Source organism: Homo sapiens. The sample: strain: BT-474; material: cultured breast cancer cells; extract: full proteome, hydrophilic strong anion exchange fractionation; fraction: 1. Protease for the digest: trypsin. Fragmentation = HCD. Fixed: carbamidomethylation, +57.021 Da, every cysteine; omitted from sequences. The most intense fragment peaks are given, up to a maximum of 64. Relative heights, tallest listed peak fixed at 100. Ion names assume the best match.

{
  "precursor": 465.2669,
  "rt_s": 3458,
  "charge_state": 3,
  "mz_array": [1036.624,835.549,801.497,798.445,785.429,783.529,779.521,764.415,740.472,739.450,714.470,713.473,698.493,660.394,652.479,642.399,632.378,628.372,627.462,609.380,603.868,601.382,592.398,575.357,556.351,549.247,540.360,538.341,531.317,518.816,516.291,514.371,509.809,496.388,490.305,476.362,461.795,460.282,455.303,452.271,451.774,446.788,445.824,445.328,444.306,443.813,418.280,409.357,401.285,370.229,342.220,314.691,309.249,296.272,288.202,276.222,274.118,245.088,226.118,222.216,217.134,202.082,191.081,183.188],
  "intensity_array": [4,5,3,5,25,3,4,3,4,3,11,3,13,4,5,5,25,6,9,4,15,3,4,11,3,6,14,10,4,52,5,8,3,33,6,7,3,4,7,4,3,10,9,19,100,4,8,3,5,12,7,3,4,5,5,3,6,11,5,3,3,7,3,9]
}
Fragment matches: [(288.20, "y2+ +LR"), (401.29, "y3+ +L"), (514.37, "y4+ +L"), (698.49, "y6+ +AL"), (835.55, "y7+ +H"), (418.28, "y7++"), (461.80, "y8++ +S"), (490.31, "y9++ +G"), (1036.62, "y10+ +G"), (518.82, "y10++"), (575.36, "y11++ +L"), (603.87, "y12++ +G"), (632.38, "y13++ +G"), (245.09, "b3+ +[Carbamyl]-SGG"), (509.81, "y10-H2O++"), (202.08, "int. GGS")]
Sequence: [Carbamyl]-SGGLGGSHALLLLR - secure, 99%
Modified residues: carbamylation on the N-terminus
Formula: C60H104N20O18
Monoisotopic mass: 1392.7837 Da
Error: -3.5 ppm
Protein match: Leucine-rich PPR motif-containing protein, mitochondrial (LRPPRC, P42704)
Protein's organism: Homo sapiens